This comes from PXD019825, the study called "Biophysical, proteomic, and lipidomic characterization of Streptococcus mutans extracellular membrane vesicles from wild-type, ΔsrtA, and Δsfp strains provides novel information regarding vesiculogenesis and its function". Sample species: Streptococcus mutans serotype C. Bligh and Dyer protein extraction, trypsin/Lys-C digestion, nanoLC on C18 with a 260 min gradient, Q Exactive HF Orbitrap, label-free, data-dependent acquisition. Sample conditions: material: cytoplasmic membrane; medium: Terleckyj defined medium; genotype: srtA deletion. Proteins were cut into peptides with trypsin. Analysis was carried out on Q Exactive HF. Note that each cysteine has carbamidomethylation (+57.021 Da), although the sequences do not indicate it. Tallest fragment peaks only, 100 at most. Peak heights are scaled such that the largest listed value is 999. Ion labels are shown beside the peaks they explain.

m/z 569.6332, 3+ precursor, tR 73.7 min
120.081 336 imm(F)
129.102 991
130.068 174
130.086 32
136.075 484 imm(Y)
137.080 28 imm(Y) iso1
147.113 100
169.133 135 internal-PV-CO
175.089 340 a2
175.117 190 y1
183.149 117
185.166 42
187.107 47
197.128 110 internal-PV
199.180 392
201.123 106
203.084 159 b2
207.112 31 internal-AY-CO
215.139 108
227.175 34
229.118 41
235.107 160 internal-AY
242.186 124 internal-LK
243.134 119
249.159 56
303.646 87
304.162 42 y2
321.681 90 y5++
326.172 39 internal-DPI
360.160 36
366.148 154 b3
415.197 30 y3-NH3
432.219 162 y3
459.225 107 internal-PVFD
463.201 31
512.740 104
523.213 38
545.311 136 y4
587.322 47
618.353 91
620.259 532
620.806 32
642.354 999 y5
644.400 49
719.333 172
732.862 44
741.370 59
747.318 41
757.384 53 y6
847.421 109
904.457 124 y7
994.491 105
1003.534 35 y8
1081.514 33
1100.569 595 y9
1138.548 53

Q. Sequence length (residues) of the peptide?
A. Length: 14 residues.

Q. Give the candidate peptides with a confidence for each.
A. MAYLKPVFDPIQER
Chance of being right: 99%
Other possibilities: none in contention

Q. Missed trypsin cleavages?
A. No site was missed.